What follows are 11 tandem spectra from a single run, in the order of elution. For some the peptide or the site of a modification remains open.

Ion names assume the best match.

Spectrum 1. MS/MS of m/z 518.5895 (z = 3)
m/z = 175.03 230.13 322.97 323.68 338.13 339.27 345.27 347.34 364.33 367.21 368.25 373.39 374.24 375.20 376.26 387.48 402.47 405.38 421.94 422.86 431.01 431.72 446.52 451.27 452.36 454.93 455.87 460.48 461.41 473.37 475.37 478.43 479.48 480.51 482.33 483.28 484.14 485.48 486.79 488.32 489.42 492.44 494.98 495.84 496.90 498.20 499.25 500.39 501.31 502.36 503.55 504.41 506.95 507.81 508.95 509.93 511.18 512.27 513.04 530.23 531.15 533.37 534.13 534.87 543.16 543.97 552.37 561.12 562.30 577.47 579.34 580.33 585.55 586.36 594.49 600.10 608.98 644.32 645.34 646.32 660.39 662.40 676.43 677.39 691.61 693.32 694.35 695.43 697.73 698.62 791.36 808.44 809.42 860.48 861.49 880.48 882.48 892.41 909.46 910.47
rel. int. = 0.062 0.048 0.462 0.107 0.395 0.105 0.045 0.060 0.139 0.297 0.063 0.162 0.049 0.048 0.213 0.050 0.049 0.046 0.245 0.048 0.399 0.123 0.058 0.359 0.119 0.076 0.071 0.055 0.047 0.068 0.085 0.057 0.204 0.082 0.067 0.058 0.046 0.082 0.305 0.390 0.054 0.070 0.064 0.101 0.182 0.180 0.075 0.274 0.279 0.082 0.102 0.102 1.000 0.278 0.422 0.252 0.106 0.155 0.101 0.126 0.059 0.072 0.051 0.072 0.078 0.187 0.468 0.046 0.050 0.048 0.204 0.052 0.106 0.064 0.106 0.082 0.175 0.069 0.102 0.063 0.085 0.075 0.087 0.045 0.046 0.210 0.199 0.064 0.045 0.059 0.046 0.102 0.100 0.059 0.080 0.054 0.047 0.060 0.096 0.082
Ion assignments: 175.03 [y1] | 322.97 [b3²⁺] | 338.13 [y2] | 367.21 [b1] | 368.25 [b1 isotope] | 373.39 [b4²⁺] | 405.38 [y6²⁺] | 431.01 [b5²⁺] | 451.27 [y3] | 452.36 [y3 isotope] | 488.32 [b6²⁺] | 512.27 [b2-H2O] | 530.23 [b2] | 531.15 [b2 isotope] | 552.37 [b7²⁺] | 562.30 [y4-NH3] | 579.34 [y4] | 580.33 [y4 isotope] | 594.49 [y9²⁺] | 608.98 [b8²⁺] | 644.32 [b3] | 860.48 [b5]
Candidate: [TMT6plex]-HYNTDN[Deamidated]QIYR - 70%; [TMT6plex]-HYN[Deamidated]TDNQIYR - 25%
The site of the modification is ambiguous.
Observed mass: 1552.747 Da

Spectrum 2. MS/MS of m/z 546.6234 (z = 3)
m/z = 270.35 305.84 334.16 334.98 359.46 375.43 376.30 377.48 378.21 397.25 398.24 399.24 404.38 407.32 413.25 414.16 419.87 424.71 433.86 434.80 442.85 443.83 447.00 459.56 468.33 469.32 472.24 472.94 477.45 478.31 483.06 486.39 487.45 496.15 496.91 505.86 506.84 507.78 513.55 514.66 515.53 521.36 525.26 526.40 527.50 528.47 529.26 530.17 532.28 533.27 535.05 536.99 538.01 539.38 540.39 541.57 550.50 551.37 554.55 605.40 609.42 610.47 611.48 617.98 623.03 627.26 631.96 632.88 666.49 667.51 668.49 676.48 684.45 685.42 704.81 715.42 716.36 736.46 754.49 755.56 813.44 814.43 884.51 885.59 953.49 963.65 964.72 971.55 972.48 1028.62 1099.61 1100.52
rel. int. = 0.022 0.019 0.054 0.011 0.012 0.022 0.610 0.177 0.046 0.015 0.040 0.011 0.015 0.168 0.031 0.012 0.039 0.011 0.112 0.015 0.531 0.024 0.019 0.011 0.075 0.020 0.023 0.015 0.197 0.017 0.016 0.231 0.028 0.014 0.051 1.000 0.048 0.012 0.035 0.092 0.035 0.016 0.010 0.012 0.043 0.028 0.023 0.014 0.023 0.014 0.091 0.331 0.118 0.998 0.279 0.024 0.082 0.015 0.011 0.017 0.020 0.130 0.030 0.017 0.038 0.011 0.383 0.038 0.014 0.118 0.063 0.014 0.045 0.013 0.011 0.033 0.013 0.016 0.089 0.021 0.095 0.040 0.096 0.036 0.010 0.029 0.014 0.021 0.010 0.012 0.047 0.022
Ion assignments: 270.35 [y2²⁺] | 376.30 [y1] | 377.48 [y1 isotope] | 407.32 [b6²⁺] | 413.25 [y6²⁺] | 433.86 [b7-H2O²⁺] | 442.85 [b7²⁺] | 477.45 [b8-H2O²⁺] | 486.39 [b8²⁺] | 505.86 [b9-H2O²⁺] | 514.66 [b9²⁺] | 535.05 [y8²⁺] | 539.38 [y2] | 540.39 [y2 isotope] | 550.50 [b10²⁺] | 610.47 [y3] | 611.48 [y3 isotope] | 631.96 [b11²⁺] | 667.51 [y4] | 668.49 [y4 isotope] | 684.45 [b5] | 685.42 [b5 isotope] | 754.49 [y5] | 755.56 [y5 isotope] | 813.44 [b6] | 814.43 [b6 isotope] | 884.51 [b7] | 885.59 [b7 isotope] | 971.55 [b8] | 972.48 [b8 isotope] | 1099.61 [b10] | 1100.52 [b10 isotope]
Candidate: [TMT6plex]-PADGNEASGAYK[TMT6plex] - 99%
Observed mass: 1636.848 Da

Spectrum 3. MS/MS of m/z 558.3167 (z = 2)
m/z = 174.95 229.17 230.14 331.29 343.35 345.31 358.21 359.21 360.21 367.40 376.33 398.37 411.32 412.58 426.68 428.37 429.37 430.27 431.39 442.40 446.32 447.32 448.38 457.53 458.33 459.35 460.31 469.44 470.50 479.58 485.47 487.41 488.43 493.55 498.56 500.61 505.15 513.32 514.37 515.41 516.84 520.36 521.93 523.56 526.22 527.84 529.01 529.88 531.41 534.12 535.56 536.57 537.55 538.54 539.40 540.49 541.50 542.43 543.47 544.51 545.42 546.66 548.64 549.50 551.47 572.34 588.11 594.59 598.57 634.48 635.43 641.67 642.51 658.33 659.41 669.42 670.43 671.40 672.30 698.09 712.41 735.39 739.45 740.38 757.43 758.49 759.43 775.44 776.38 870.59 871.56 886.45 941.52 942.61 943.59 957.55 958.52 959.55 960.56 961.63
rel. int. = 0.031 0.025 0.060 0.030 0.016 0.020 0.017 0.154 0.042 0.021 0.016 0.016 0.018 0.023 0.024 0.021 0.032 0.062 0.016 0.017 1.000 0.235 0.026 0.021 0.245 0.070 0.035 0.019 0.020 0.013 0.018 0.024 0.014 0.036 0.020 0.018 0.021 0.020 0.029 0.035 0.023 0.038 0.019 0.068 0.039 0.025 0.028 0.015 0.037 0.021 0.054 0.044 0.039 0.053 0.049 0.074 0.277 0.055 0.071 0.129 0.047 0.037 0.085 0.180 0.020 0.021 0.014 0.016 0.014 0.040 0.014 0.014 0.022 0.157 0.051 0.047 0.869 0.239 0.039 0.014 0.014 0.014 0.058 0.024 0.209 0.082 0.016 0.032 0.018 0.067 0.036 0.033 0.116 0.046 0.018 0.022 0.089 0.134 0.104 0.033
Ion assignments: 229.17 [y2-NH3] | 331.29 [a1] | 359.21 [b1 or y3] | 428.37 [y4-H2O] | 430.27 [a2] | 446.32 [y4] | 447.32 [y4 isotope] | 458.33 [b2] | 459.35 [b2 isotope] | 549.50 [prec-H2O²⁺] | 658.33 [y6] | 659.41 [y6 isotope] | 670.43 [b4] | 671.40 [b4 isotope] | 757.43 [y7 or b5] | 870.59 [b6] | 871.56 [b6 isotope] | 941.52 [b7] | 942.61 [b7 isotope]
Candidate: [TMT6plex]-EVPN[Deamidated]SLAR - 70%
Observed mass: 1114.619 Da

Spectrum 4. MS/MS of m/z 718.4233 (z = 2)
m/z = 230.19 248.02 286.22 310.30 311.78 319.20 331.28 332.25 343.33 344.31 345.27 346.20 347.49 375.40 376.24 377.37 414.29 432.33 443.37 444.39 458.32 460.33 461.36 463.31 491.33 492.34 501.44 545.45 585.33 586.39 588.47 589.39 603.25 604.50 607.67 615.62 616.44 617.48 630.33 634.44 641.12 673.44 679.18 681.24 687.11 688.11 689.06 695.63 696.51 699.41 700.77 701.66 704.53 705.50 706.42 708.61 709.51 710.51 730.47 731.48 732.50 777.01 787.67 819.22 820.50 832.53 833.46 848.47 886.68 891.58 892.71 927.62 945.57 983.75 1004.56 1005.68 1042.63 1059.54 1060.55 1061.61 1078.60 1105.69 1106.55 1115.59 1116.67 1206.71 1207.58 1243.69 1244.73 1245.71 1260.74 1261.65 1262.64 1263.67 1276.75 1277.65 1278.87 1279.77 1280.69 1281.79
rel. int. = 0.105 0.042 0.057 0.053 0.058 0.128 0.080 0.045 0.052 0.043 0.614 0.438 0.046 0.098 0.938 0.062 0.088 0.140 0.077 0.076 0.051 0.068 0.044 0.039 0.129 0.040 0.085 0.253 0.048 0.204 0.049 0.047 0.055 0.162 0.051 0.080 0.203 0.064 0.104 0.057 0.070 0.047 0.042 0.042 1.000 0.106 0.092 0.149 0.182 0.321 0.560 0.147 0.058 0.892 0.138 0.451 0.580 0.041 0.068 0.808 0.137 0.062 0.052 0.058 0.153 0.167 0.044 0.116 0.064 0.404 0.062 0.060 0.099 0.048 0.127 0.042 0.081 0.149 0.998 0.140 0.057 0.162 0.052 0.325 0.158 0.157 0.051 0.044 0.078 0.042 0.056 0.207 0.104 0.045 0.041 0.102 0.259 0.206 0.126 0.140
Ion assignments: 331.28 [b1] | 376.24 [y1] | 377.37 [y1 isotope] | 414.29 [b2-H2O] | 432.33 [b2] | 491.33 [y2] | 492.34 [y2 isotope] | 545.45 [b3] | 586.39 [y3-H2O] | 588.47 [a4] | 604.50 [y3] | 616.44 [b4] | 617.48 [b4 isotope] | 705.50 [y4] | 706.42 [y4 isotope] | 709.51 [prec-H2O²⁺] | 731.48 [b5] | 732.50 [b5 isotope] | 820.50 [y5] | 832.53 [b6] | 833.46 [b6 isotope] | 891.58 [y6] | 892.71 [y6 isotope] | 927.62 [b7-H2O] | 945.57 [b7] | 1004.56 [y7] | 1005.68 [y7 isotope] | 1042.63 [b8-H2O] | 1060.55 [b8] | 1061.61 [b8 isotope] | 1105.69 [y8] | 1106.55 [y8 isotope]
Candidate: [TMT6plex]-TTLAN[Deamidated]TLDK[TMT6plex] - 98%
Observed mass: 1434.832 Da

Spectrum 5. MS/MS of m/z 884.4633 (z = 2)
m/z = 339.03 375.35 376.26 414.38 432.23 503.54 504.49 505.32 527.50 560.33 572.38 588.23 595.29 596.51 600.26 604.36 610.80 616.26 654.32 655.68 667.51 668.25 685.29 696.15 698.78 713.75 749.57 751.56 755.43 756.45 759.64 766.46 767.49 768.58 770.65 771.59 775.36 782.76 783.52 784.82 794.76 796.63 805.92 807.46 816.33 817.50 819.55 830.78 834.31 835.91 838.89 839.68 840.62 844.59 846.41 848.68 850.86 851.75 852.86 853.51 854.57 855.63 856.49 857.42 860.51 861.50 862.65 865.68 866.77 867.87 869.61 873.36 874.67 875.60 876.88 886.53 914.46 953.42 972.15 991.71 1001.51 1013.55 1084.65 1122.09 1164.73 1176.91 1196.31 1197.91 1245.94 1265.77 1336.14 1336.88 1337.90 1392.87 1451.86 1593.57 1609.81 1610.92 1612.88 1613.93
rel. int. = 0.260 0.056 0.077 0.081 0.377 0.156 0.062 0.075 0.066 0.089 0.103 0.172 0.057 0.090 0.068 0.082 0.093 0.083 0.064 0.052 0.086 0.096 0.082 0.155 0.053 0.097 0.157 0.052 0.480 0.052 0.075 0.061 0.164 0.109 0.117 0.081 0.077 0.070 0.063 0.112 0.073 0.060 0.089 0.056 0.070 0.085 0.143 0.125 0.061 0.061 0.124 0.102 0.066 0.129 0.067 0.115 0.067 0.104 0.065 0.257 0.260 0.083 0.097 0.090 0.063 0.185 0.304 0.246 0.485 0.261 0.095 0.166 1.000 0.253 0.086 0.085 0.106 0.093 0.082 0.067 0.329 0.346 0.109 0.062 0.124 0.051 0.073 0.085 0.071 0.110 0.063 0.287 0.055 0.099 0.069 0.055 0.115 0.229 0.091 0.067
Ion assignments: 376.26 [y1] | 414.38 [b2-H2O] | 432.23 [b2] | 503.54 [b3] | 504.49 [b3 isotope] | 505.32 [y2] | 604.36 [b4] | 668.25 [y3] | 749.57 [b5-H2O] | 755.43 [y4] | 756.45 [y4 isotope] | 767.49 [b5] | 854.57 [y5] | 855.63 [y5 isotope] | 914.46 [b6] | 1001.51 [y6] | 1013.55 [b7] | 1164.73 [y7] | 1265.77 [y8] | 1336.88 [y9] | 1337.90 [y9 isotope] | 1392.87 [b10] | 1451.86 [y10]
Candidate: [TMT6plex]-SN[Deamidated]ATYFVSYEK[TMT6plex] - 98%
Observed mass: 1766.912 Da

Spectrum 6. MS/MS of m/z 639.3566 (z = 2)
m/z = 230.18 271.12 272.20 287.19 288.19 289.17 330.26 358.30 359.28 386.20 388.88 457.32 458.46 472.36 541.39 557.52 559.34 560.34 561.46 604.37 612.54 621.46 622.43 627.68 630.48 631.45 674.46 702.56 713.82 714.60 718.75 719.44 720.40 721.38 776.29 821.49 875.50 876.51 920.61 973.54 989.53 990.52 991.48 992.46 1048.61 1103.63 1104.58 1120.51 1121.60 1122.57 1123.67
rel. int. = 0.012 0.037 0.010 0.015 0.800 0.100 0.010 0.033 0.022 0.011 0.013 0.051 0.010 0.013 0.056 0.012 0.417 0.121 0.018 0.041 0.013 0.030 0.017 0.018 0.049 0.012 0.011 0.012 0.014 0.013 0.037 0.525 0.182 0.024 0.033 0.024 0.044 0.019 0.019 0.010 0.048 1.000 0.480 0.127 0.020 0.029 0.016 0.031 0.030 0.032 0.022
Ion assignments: 288.19 [y2] | 358.30 [b2] | 457.32 [b3] | 458.46 [b3 isotope] | 541.39 [y5-H2O] | 559.34 [y5] | 560.34 [y5 isotope] | 604.37 [b4] | 630.48 [prec-H2O²⁺] | 719.44 [b5] | 720.40 [b5 isotope] | 776.29 [b6] | 821.49 [y7] | 875.50 [b7] | 876.51 [b7 isotope] | 990.52 [b8] | 1103.63 [b9] | 1104.58 [b9 isotope]
Candidate: [TMT6plex]-GAVFN[Deamidated]GVDLR - 99%
Observed mass: 1276.699 Da

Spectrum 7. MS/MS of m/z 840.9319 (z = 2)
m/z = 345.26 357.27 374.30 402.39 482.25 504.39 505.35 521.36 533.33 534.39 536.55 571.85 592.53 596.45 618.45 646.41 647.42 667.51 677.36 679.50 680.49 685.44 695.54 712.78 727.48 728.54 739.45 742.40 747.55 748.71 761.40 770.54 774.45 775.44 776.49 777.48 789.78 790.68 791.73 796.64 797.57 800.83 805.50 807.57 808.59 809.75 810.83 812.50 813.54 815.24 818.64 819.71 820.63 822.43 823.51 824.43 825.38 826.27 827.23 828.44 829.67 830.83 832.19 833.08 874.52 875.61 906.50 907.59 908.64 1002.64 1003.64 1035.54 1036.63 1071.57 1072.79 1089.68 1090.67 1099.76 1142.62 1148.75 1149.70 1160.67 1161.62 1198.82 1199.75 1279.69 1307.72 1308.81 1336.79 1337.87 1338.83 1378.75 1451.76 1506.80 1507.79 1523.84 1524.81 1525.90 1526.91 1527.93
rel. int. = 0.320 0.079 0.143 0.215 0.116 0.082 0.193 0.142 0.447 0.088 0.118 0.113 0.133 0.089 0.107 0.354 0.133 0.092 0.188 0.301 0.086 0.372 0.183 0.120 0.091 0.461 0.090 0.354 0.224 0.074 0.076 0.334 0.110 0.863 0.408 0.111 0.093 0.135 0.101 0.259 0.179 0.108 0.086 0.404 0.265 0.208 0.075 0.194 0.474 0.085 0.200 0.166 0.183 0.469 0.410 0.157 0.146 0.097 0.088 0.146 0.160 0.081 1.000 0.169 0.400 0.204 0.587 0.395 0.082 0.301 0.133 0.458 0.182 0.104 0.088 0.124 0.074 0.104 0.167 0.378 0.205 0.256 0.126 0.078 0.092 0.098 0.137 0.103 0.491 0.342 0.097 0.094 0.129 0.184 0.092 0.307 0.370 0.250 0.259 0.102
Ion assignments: 345.26 [b1] | 357.27 [y3-NH3] | 374.30 [y3 or a2] | 402.39 [b2] | 505.35 [a3] | 521.36 [y4] | 533.33 [b3] | 534.39 [b3 isotope] | 592.53 [y5] | 618.45 [a4] | 646.41 [b4] | 647.42 [b4 isotope] | 679.50 [y6] | 680.49 [y6 isotope] | 775.44 [b5] | 776.49 [b5 isotope] | 807.57 [y7] | 808.59 [y7 isotope] | 832.19 [prec-H2O²⁺] | 874.52 [b6] | 875.61 [b6 isotope] | 906.50 [y8] | 907.59 [y8 isotope] | 1002.64 [b7] | 1003.64 [b7 isotope] | 1035.54 [y9] | 1036.63 [y9 isotope] | 1071.57 [b8-H2O] | 1089.68 [b8] | 1090.67 [b8 isotope] | 1142.62 [b9-H2O] | 1148.75 [y10] | 1149.70 [y10 isotope] | 1160.67 [b9] | 1161.62 [b9 isotope] | 1279.69 [y11] | 1307.72 [b10] | 1308.81 [b10 isotope] | 1336.79 [y12] | 1337.87 [y12 isotope] | 1378.75 [b11] | 1506.80 [b12] | 1507.79 [b12 isotope]
Candidate: [TMT6plex]-N[Deamidated]GMLEVQSAFAQR - 99%
Observed mass: 1679.849 Da

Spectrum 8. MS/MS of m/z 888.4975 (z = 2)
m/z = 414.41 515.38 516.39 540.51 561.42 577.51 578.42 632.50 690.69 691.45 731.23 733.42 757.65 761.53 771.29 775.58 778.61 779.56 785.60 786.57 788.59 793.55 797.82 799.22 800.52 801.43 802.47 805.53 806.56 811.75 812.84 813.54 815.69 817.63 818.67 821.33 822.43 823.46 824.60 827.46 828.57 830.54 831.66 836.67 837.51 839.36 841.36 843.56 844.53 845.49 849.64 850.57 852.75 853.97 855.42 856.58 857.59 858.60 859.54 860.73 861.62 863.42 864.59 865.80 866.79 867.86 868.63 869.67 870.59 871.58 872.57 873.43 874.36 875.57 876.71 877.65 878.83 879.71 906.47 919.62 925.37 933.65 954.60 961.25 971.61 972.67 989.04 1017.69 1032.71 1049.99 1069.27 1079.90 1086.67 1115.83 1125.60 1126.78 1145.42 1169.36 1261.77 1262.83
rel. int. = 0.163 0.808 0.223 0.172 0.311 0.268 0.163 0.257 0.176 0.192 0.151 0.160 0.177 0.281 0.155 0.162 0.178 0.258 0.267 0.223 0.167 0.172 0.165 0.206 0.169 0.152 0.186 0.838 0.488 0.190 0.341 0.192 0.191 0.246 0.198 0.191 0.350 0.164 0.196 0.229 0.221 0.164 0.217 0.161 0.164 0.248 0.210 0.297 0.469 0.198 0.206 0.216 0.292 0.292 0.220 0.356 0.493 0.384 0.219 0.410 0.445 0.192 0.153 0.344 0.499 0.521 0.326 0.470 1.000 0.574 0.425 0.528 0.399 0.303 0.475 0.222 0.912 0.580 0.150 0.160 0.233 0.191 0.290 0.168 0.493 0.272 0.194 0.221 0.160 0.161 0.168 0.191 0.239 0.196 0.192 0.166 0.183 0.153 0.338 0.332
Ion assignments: 515.38 [y5] | 516.39 [y5 isotope] | 577.51 [b3] | 690.69 [b4] | 805.53 [b5] | 806.56 [b5 isotope] | 843.56 [y8] | 933.65 [b6] | 971.61 [y9] | 972.67 [y9 isotope] | 1032.71 [b7] | 1086.67 [y10] | 1261.77 [b9] | 1262.83 [b9 isotope]
Candidate: [TMT6plex]-SLFIDQVNDGLVAR - 45%
Observed mass: 1774.980 Da

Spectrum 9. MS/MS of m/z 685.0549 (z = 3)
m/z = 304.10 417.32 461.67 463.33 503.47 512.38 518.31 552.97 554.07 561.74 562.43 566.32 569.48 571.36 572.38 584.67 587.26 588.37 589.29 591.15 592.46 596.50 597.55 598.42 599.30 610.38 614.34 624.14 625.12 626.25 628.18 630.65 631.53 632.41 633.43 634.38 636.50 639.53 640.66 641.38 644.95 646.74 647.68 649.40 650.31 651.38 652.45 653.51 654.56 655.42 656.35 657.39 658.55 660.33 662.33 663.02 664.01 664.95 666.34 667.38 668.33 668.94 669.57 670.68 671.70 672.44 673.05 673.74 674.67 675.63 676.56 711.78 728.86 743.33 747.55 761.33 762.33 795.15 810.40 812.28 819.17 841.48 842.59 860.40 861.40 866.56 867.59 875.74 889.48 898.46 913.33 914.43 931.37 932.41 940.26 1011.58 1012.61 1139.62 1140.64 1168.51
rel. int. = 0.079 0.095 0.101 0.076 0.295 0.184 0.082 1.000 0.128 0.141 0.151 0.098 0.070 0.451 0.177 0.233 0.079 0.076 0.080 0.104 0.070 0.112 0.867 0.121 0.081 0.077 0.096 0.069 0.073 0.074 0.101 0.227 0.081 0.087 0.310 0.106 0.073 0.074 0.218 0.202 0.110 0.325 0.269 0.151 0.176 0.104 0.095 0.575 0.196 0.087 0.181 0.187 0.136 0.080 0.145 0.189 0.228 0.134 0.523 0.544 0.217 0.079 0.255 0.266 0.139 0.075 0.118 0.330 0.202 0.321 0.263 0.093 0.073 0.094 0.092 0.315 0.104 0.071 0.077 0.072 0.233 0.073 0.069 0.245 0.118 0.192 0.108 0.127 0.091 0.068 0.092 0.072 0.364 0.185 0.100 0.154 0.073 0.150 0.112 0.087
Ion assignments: 304.10 [y2] | 417.32 [y3] | 512.38 [b8²⁺] | 518.31 [y4] | 552.97 [b9-H2O²⁺] | 561.74 [b9²⁺] | 566.32 [y10²⁺] | 597.55 [b10²⁺] | 633.43 [y5] | 634.38 [y5 isotope] | 646.74 [b11²⁺] | 743.33 [y6-H2O] | 761.33 [y6] | 762.33 [y6 isotope] | 819.17 [b14²⁺] | 860.40 [y7] | 861.40 [y7 isotope] | 875.74 [b15²⁺] | 931.37 [y8] | 932.41 [y8 isotope] | 940.26 [b16²⁺]
Candidate: [TMT6plex]-PLGTPNLTVAVQDTIER - 90%
Observed mass: 2052.143 Da

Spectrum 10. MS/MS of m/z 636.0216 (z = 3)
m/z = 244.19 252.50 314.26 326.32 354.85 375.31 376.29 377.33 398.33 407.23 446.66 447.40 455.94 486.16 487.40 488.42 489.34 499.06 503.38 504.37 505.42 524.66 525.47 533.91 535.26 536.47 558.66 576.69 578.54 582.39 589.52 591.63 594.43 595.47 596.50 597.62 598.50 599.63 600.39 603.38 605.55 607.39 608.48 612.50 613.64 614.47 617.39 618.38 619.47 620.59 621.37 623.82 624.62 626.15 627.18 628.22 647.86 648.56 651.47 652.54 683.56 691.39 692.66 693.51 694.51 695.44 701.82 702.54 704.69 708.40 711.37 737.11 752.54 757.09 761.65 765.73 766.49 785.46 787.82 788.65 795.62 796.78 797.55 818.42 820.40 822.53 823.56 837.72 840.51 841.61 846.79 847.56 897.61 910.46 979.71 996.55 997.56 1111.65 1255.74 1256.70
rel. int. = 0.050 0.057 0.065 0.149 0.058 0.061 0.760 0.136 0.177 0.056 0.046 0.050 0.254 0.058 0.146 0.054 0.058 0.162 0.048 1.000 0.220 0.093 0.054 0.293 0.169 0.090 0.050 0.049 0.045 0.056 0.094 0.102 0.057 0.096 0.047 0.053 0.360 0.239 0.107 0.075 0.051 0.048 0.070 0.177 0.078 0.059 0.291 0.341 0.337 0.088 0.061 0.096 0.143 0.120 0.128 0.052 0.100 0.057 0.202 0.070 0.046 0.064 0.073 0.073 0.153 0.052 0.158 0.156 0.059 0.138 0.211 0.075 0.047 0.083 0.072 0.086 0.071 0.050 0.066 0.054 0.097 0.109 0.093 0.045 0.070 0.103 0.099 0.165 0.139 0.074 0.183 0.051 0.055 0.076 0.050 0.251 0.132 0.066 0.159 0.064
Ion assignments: 314.26 [b3] | 326.32 [y3²⁺] | 376.29 [y1] | 377.33 [y1 isotope] | 398.33 [y5²⁺] | 455.94 [y6²⁺] | 487.40 [y2-NH3] | 488.42 [y2-NH3 isotope] | 499.06 [b10²⁺] | 504.37 [y2] | 505.42 [y2 isotope] | 533.91 [y8²⁺] | 589.52 [y9-H2O²⁺] | 594.43 [b6-H2O] | 598.50 [y9²⁺] | 612.50 [b6] | 613.64 [b6 isotope] | 647.86 [y10²⁺] | 651.47 [y3] | 652.54 [y3 isotope] | 691.39 [y4-NH3] | 694.51 [b7-NH3] | 695.44 [b7-NH3 isotope] | 701.82 [b14²⁺] | 708.40 [y4] | 711.37 [b7] | 757.09 [b15-H2O²⁺] | 761.65 [y12²⁺] | 795.62 [y5] | 822.53 [b8-H2O] | 840.51 [b8] | 841.61 [b8 isotope] | 846.79 [y14²⁺] | 897.61 [b9] | 910.46 [y6] | 996.55 [b10] | 997.56 [b10 isotope] | 1111.65 [b11] | 1255.74 [b13] | 1256.70 [b13 isotope]
Candidate: TLVANLVEGVDSGFQK[TMT6plex] - 99%
Observed mass: 1905.043 Da

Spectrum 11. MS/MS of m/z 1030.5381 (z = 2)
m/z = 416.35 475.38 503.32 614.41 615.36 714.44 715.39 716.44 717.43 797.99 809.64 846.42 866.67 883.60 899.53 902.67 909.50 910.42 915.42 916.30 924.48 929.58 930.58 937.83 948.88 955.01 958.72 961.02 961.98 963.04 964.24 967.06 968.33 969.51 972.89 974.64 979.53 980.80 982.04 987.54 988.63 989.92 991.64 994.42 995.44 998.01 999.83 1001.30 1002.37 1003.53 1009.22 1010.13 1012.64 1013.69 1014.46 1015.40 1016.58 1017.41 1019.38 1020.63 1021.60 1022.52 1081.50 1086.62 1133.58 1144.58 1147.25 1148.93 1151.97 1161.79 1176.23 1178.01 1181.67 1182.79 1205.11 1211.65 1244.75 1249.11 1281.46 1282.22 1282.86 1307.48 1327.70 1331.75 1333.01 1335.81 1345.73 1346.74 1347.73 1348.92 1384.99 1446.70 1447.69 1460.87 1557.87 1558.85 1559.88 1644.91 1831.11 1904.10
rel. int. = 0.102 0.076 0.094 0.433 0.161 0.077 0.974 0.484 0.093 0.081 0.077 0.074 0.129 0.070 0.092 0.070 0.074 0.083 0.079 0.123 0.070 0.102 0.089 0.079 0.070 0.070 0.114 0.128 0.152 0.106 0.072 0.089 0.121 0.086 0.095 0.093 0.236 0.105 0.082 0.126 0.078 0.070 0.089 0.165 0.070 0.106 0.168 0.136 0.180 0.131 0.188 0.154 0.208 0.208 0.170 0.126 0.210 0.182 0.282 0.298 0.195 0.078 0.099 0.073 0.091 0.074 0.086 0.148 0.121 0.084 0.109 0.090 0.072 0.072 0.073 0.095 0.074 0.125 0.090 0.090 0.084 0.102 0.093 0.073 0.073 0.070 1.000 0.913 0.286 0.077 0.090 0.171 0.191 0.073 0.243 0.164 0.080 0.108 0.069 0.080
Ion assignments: 416.35 [b1] | 475.38 [a2] | 503.32 [b2] | 614.41 [y6] | 615.36 [y6 isotope] | 715.39 [b4] | 716.44 [b4 isotope] | 883.60 [b6] | 1327.70 [y13-H2O] | 1331.75 [b10] | 1345.73 [y13] | 1346.74 [y13 isotope] | 1446.70 [b11] | 1447.69 [b11 isotope] | 1460.87 [y14] | 1557.87 [y15] | 1558.85 [y15 isotope] | 1644.91 [y16]
Candidate: [TMT6plex]-WSPDPATYIAN[Deamidated]ALSPAR - 98%
Observed mass: 2059.062 Da

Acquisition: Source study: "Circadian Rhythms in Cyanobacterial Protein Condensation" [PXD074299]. The sample under study is from Synechococcus elongatus PCC 7942 = FACHB-805. Pellet and supernatant proteins chloroform-methanol extracted, trypsin digested, TMT labelled and fractionated; nano C18 Reprosil column, 180 min ACN gradient, Orbitrap Fusion Lumos DDA top20 HCD. Sample conditions: strain: PCC 7942; time: dawn; extract: insoluble pellet fraction. The digestion used trypsin. The measurements used Orbitrap Fusion Lumos as the mass spectrometer and CID for fragmentation. MS2 resolution: low (0.5 m/z tolerance).